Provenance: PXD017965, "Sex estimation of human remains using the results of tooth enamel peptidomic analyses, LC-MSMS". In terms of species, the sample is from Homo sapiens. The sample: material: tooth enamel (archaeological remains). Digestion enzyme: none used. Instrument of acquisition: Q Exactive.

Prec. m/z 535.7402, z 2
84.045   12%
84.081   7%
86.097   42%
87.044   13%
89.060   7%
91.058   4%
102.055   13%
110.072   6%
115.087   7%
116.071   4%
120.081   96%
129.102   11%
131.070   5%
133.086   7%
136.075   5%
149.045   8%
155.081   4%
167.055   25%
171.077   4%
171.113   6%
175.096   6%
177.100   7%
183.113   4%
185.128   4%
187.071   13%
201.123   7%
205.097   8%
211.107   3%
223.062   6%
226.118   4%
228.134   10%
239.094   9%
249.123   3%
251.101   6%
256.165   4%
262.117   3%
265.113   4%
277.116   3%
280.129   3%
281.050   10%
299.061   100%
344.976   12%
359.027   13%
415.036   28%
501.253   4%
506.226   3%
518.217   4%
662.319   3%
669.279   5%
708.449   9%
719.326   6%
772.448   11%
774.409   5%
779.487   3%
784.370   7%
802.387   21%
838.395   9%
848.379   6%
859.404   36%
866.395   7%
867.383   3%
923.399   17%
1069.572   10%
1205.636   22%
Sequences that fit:
* FGGM[Oxidation]RPGFEG (99%)
Chemical formula: C47H67N13O14S | Calculated mass: 1069.4651 Da | Mass error: +0.7 ppm | Bonds covered: 7 of 9 | Order taken from the database: M4-R5, E9-G10
Peak annotations: 84.05: immonium E-H2O, 102.06: immonium E, 120.08: immonium F, 177.10: a2, 187.07: y2-H2O, 205.10: b2, 262.12: b3, 501.25: b5-CH4SO, 506.23: y5, 662.32: b6, 719.33: b7, 802.39: y8-CH4SO, 838.40: a8, 848.38: b8-H2O, 859.40: y9-CH4SO, 866.40: b8, 923.40: y9